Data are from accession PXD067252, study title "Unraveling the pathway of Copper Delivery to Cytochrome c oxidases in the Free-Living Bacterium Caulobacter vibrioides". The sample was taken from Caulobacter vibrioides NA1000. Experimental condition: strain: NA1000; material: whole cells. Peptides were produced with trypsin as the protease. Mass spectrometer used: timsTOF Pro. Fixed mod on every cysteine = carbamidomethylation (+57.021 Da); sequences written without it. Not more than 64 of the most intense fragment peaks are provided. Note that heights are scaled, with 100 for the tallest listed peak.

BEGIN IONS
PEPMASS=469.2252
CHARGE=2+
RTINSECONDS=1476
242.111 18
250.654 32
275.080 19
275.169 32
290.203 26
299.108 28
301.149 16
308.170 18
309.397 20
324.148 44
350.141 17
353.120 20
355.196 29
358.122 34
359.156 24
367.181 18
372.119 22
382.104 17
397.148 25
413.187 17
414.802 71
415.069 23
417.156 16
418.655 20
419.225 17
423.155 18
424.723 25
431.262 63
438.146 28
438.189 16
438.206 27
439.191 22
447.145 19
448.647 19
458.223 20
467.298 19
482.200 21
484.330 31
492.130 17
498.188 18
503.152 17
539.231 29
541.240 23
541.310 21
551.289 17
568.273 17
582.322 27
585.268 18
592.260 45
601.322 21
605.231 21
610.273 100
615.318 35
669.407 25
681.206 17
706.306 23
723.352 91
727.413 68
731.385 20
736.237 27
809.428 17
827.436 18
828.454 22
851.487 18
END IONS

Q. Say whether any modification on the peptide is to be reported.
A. No modifications to list.

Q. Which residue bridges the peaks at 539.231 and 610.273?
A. The peaks are 71.042 apart, matching alanine (A) with residue mass 71.037.

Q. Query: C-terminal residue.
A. Lysine, symbol K.

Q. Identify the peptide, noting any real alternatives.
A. DVIATCMK (prob. 0.99)

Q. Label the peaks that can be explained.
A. 438.19: y3; 539.23: y4; 592.26: y5-H2O; 610.27: y5; 723.35: y6

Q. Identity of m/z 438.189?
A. Ion y3 is the peak at m/z 438.189: the last 3 residues (CMK), charge 1+.

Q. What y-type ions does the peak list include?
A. y3, y4, y5 and y6.